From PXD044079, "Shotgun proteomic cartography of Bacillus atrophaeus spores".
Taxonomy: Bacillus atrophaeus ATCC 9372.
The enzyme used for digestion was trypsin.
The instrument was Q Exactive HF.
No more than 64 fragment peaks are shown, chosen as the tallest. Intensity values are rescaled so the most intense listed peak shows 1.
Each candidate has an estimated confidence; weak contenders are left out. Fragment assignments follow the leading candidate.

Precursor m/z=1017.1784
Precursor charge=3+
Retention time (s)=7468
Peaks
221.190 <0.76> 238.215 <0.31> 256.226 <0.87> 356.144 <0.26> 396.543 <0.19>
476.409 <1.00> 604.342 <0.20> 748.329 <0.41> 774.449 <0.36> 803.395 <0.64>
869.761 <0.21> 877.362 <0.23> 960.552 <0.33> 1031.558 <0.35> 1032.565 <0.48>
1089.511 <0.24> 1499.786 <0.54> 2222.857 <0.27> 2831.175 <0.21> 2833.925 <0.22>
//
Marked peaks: b7 (803.395) | y14 (1499.786) | y7 (774.449) | y9 (960.552) | int(EPE) (356.144) | y5 (604.342)
What it could be:
#1 KDVESMIPMGYIGEPEEIASVAVWLASK - 0.60
Neutral mass: 3048.513 Da